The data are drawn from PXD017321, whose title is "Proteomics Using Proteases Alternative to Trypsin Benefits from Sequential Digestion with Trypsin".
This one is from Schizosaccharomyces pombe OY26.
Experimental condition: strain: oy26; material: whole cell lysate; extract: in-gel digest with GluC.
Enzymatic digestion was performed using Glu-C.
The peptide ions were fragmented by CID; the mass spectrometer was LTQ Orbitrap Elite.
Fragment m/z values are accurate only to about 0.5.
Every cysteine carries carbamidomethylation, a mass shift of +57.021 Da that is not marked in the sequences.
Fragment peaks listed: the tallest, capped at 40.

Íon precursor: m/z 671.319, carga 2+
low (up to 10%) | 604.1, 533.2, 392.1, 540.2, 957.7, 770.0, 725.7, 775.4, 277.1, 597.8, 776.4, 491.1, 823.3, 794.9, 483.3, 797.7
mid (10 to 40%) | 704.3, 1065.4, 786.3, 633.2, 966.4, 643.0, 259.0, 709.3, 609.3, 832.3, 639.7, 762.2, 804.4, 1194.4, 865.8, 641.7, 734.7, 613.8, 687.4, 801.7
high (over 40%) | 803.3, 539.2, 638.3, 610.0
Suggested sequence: NINQYAVYVEE, 0.99
PTMs: none
Calculated monoisotopic mass: 1340.6248 Da
Order not fixed by the main ion series: N1-Y5
Labelled peaks: 259.0: y2-18, 277.1: y2, 539.2: y4, 540.2: y4 iso1, 633.2: b5, 638.3: y5, 704.3: b6, 709.3: y6, 775.4: a7, 786.3: b7-17, 803.3: b7, 804.4: b7 iso1, 966.4: b8, 1065.4: b9, 1194.4: b10